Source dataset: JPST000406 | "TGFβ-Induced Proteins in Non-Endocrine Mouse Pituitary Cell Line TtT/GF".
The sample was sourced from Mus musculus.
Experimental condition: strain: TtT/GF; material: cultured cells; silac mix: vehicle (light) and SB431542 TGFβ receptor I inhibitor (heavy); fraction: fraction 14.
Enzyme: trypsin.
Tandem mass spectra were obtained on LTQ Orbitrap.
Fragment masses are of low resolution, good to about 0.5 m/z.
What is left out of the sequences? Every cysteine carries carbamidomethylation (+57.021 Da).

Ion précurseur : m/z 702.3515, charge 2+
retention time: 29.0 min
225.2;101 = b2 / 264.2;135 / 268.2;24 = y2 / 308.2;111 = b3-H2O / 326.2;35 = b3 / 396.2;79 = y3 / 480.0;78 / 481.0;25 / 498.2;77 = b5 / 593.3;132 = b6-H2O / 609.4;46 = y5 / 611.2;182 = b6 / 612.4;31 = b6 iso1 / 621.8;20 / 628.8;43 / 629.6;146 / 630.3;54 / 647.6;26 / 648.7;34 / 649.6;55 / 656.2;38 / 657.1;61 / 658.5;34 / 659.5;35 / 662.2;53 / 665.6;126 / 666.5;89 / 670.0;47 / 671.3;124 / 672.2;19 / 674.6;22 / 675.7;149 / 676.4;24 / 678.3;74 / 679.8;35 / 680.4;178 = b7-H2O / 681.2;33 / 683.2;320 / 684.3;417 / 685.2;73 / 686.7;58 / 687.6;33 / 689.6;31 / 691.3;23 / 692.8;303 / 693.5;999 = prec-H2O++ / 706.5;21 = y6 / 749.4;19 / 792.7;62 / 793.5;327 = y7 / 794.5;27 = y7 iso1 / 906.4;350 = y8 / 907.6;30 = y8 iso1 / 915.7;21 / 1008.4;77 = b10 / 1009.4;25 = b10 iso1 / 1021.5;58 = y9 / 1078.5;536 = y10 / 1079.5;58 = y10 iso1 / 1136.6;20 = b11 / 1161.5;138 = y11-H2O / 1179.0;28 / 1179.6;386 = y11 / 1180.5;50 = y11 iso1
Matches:
  SHTGDLSPNVQSR(+6.02) (prob. 99%)
Mods: a heavy SILAC label on R13
Chemical formula: C50[13C]6H92N20O22
Theoretical neutral mass: 1402.6896 Da
Precursor mass error: -0.8 ppm
Share of listed intensity explained: 58%
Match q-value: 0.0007
Source protein: Arf-GAP with SH3 domain, ANK repeat and PH domain-containing protein 1 (Asap1, Q9QWY8)
Protein's organism: Mus musculus